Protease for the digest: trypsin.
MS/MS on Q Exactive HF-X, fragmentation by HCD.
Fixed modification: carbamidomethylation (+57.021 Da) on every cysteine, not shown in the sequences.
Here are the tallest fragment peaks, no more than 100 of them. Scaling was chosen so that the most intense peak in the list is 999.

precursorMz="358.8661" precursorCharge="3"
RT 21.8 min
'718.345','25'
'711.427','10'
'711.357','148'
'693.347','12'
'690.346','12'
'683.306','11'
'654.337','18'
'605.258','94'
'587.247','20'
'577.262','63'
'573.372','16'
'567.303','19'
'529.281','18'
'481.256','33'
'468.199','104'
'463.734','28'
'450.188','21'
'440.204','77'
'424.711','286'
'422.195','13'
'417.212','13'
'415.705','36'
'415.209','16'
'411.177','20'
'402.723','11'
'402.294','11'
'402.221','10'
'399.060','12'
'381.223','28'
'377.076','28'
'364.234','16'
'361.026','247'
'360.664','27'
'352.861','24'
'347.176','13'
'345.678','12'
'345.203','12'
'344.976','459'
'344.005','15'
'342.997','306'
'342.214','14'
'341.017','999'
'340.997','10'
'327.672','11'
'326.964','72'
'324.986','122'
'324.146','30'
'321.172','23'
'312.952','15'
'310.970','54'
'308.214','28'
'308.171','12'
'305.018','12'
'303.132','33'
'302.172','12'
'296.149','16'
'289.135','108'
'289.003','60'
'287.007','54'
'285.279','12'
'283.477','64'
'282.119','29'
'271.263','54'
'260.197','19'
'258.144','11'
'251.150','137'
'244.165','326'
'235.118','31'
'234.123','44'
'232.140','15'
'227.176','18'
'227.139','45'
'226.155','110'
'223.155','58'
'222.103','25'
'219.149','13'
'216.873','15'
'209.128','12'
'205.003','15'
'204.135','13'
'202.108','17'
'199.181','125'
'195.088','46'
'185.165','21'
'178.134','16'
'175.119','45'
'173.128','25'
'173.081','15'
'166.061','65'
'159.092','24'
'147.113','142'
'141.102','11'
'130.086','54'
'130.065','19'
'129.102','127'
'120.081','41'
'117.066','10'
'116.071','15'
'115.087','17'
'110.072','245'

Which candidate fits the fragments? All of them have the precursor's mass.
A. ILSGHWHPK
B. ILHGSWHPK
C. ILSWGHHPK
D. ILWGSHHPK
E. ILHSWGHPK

B = ILHGSWHPK. The number of matched b and y ions is 7 for A, 11 for B, 6 for C, 6 for D and 8 for E.

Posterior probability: 99%
Identified fragments: immonium H at 110.072; y(1)-18 at 129.102; y(1)-17 at 130.086; y(1) at 147.113; immonium W at 159.092; a(2) at 199.181; y(2)-18 at 226.155; y(2)-17 at 227.139; b(2) at 227.176; y(2) at 244.165; int(HGS) at 282.119; y(7)^3+ at 283.477; int(LHG) at 308.171; y(8)^3+ at 321.172; y(5)^2+ at 327.672; y(6)-18^2+ at 347.176; parent-18^3+ at 352.861; b(3) at 364.234; y(3) at 381.223; int(SWH) at 411.177; y(7)-18^2+ at 415.705; y(7)^2+ at 424.711; int(HGSW) at 468.199; y(8)^2+ at 481.256; y(4) at 567.303; y(5) at 654.337; y(6)-18 at 693.347; y(6) at 711.357